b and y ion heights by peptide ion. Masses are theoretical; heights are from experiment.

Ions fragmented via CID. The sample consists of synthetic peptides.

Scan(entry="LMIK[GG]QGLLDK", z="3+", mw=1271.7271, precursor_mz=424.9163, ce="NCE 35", peaks={147.1128: (1, "y1"), 245.1318: (20, "b2"), 262.1397: (2, "y2"), 300.6805: (6, "b4++"), 337.1976: (4, "y6++"), 358.2159: (6, "b3"), 364.7098: (12, "b5++"), 375.2238: (18, "y3"), 393.2206: (3, "b6++"), 449.7626: (5, "b7++"), 458.2665: (12, "y7++"), 488.3079: (5, "y4"), 506.3046: (11, "b8++"), 514.8086: (100, "y8++"), 545.3293: (24, "y5"), 563.8181: (2, "b9++"), 580.3288: (18, "y9++"), 600.3538: (4, "b4"), 673.3879: (4, "y6")})

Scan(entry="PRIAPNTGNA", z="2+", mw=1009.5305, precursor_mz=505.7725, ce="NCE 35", peaks={204.0979: (6, "y2"), 254.1611: (6, "b2"), 261.1194: (3, "y3"), 325.1927: (1, "b6++"), 362.1670: (9, "y4"), 367.2452: (12, "b3"), 375.7165: (8, "b7++"), 404.2272: (12, "b8++"), 438.2823: (100, "b4"), 457.2462: (2, "y9++"), 461.2487: (79, "b9++"), 476.2100: (5, "y5"), 535.3351: (5, "b5"), 573.2627: (62, "y6"), 644.2998: (8, "y7"), 649.3780: (26, "b6"), 750.4257: (22, "b7"), 757.3839: (5, "y8"), 807.4471: (28, "b8")})

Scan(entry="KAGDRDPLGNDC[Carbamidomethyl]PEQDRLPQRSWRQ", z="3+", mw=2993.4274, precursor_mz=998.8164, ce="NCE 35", peaks={372.1878: (3, "b4"), 489.2568: (1, "y3"), 528.2889: (5, "b5"), 576.2889: (3, "y4"), 613.8469: (30, "y9++"), 643.3158: (77, "b6"), 671.3604: (1, "y10++"), 732.3900: (1, "y5"), 735.3896: (5, "y11++"), 827.3679: (4, "b15++"), 848.4373: (6, "y13++"), 853.4526: (3, "b8"), 910.4741: (13, "b9"), 928.4526: (82, "y14++"), 957.5013: (9, "y7"), 962.9319: (12, "b17++"), 985.9661: (3, "y15++"), 1019.4740: (3, "b18++"), 1024.5171: (8, "b10"), 1042.9875: (3, "y16++"), 1070.5853: (3, "y8"), 1071.4983: (3, "y17++"), 1132.0297: (4, "b20++"), 1139.5439: (77, "b11"), 1176.5668: (100, "y19++"), 1210.0802: (6, "b21++"), 1226.6865: (3, "y9"), 1234.0802: (5, "y20++"), 1312.1307: (1, "y21++"), 1346.6359: (3, "b23++"), 1525.6699: (6, "b14"), 1768.7555: (10, "b16")})

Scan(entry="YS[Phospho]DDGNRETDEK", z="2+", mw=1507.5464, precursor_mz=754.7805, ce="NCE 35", peaks={276.1554: (100, "y2"), 389.1905: (1, "y6++"), 391.1823: (3, "y3"), 446.0959: (5, "b3"), 474.7227: (19, "y8++"), 492.2300: (15, "y4"), 509.1691: (2, "b8++"), 532.2361: (93, "y9++"), 559.6929: (4, "b9++"), 561.1229: (22, "b4"), 589.7496: (69, "y10++"), 617.2064: (5, "b10++"), 618.1443: (2, "b5"), 621.2726: (9, "y5"), 673.2488: (10, "y11++"), 681.7277: (7, "b11++"), 732.1873: (7, "b6"), 777.3737: (1, "y6"), 891.4166: (2, "y7"), 948.4381: (43, "y8"), 1017.3309: (3, "b8"), 1063.4651: (5, "y9"), 1118.3787: (5, "b9"), 1178.4919: (1, "y10"), 1233.4055: (60, "b10"), 1362.4481: (5, "b11")})

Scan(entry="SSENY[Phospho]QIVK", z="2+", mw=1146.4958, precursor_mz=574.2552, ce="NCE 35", peaks={175.0713: (5, "b2"), 244.1656: (3, "y4++"), 246.1812: (21, "y2"), 304.1139: (4, "b3"), 359.2653: (18, "y3"), 418.1569: (7, "b4"), 422.7019: (1, "y6++"), 487.3239: (100, "y4"), 530.7392: (35, "y8++"), 661.1865: (13, "b5"), 730.3535: (40, "y5"), 789.2451: (7, "b6"), 844.3964: (86, "y6"), 902.3292: (19, "b7"), 973.4390: (16, "y7"), 1001.3976: (34, "b8")})

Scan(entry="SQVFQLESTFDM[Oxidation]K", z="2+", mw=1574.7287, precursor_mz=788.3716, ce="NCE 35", peaks={294.1482: (18, "y2"), 315.1663: (29, "b3"), 409.1751: (23, "y3"), 462.2347: (12, "b4"), 556.2436: (35, "y4"), 557.7579: (11, "y9++"), 590.2933: (14, "b5"), 631.2921: (4, "y10++"), 657.2913: (33, "y5"), 680.8263: (11, "y11++"), 703.3774: (36, "b6"), 744.3232: (100, "y6"), 832.4199: (38, "b7"), 873.3658: (88, "y7"), 919.4520: (15, "b8"), 986.4500: (74, "y8"), 1020.4996: (11, "b9"), 1114.5085: (46, "y9"), 1167.5681: (10, "b10"), 1261.5769: (71, "y10"), 1282.5950: (14, "b11"), 1360.6454: (36, "y11"), 1429.6304: (7, "b12")})